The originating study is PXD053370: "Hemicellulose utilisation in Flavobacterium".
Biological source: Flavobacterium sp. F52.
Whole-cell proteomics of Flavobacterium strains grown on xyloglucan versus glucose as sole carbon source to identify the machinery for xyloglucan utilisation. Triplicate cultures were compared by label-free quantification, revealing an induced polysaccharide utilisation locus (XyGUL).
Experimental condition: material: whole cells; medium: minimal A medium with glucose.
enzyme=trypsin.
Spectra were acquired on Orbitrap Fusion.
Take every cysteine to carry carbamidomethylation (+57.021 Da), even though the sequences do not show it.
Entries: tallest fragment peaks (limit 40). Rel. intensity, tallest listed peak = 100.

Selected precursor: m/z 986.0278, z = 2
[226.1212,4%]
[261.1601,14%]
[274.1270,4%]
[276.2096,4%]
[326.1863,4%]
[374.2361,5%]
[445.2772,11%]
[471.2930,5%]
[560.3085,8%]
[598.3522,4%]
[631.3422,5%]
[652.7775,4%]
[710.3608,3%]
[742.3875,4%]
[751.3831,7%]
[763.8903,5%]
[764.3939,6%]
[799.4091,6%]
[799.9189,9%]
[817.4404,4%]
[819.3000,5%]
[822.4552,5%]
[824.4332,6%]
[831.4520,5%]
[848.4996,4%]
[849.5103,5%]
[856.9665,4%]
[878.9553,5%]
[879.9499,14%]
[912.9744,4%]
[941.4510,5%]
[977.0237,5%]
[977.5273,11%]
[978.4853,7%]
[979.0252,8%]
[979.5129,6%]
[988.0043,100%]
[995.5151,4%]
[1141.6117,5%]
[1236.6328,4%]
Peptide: VIGSIQHLEYSIADAINK - 99%
PTMs: none
Molecular formula: C88H143N23O28
Calculated monoisotopic mass: 1970.0473 Da
Precursor mass error: -3.2 ppm
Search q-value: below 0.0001
Order taken from the database: V1-I2, G3-I5, S11-I12
Ion assignments: y16^2 at 879.9499 | y2 at 261.1601 | b9 at 977.5273 | y4 at 445.2772 | y5 at 560.3085 | y13^2 at 751.3831 | b15^2 at 799.4091 | b14^2 13C at 764.3939 | b14^2 at 763.8903 | y3 at 374.2361 | y8 at 831.4520 | p-18^2 at 977.0237 | b8 13C at 849.5103 | y6 at 631.3422 | b8 at 848.4996 | b6 at 598.3522 | y11 at 1236.6328 | y13-18^2 at 742.3875 | b17^2 at 912.9744